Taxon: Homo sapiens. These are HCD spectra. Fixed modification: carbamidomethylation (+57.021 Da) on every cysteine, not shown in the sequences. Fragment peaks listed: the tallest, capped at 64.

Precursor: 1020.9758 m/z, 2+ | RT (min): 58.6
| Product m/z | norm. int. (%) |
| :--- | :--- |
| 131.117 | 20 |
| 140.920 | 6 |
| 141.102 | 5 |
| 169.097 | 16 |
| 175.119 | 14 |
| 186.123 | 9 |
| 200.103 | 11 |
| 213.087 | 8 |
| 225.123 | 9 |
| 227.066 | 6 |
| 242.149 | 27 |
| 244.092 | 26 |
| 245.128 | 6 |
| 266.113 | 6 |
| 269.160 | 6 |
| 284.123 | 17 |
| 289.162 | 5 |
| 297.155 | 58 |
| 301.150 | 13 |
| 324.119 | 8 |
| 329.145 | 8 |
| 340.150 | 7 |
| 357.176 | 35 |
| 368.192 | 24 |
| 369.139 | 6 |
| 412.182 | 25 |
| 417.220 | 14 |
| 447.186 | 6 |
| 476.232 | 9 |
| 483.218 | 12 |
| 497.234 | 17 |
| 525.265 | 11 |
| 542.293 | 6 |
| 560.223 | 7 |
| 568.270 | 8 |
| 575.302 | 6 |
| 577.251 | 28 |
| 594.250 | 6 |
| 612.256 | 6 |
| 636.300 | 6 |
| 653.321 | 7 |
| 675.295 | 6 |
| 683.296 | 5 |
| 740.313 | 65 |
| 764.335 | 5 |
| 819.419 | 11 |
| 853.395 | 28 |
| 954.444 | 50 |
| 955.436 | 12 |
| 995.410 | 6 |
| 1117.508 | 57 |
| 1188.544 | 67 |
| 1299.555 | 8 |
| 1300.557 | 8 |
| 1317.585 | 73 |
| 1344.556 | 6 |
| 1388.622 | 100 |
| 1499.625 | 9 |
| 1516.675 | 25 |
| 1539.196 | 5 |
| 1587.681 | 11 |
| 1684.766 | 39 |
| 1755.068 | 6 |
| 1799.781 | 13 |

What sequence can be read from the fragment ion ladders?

Precursor (2+) at m/z 1020.9758: neutral mass 2039.937 Da.

Take water plus a proton (19.018) as the start and read the y series from the C-terminus:
y1 175.119: +156.101 = R
y2 289.162: +114.043 = N
y3 417.220: +128.058 = Q
y4 577.251: +160.031 = C(+57.02)
y5 740.313: +163.062 = Y
y7 954.444: +214.131 = a gap that may be L/I + T (this step gives no order)
y8 1117.508: +163.064 = Y
y10 1317.585: +200.077 = a gap that may be A + E (this step gives no order)
y11 1388.622: +71.037 = A
y12 1516.675: +128.053 = Q
y14 1684.766: +168.091 = a gap that may be A + P (this step gives no order)
End of the y ladder to MH+: 356.18 = residues not identified by this step

Reading from the N-terminal end, the b series starts at a proton (1.007):
b2 242.149: +241.142 = a gap that may be L/I + Q (this step gives no order)
b3 357.176: +115.027 = D
b5 525.265: +168.089 = a gap that may be A + P (this step gives no order)
b6 653.321: +128.056 = Q
b8 853.395: +200.074 = a gap that may be A + E (this step gives no order)
b? 1188.544: +335.149 = residues not identified by this step

Between the cleavages of b 853.395 and y 1317.585, by the precursor mass: 129.03 = E
Between the cleavages of b 853.395 and y 1117.508, by the precursor mass: 71.05 = A
Between the cleavages of b 1188.544 and y 954.444, by the precursor mass: 101.04 = T
Between the cleavages of b 1188.544 and y 740.313, by the precursor mass: 113.09 = L/I

What the steps support is {241.142}D{168.089}QAEAYTLYCQNR; they leave the rest open. Leu and Ile weigh the same, so both are written L.

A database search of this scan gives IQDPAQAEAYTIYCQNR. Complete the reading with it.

241.142: IQ, 241.143 by calculation
168.089: PA, 168.090 by calculation
Total: 2039.937 Da calculated, 2039.937 Da from the precursor.

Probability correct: 99%
Assigned peaks:
1388.622	y11
1317.585	y10
1188.544	b11
740.313	y5
297.155	internal PAQ
1117.508	y8
954.444	y7
1684.766	y14
357.176	b3
853.395	b8
577.251	y4
242.149	b2
244.092	internal QD
1516.675	y12
412.182	internal QDPA
368.192	internal PAQA
497.234	internal PAQAE
284.123	internal DPA
169.097	internal PA
175.119	y1
417.220	y3
525.265	b5
200.103	internal AQ
225.123	b2-NH3
568.270	internal PAQAEA
1300.557	y10-NH3
329.145	internal QAE
213.087	internal DP
560.223	y4-NH3
653.321	b6
340.150	b3-NH3
636.300	b6-NH3
289.162	y2
141.102	internal PA-CO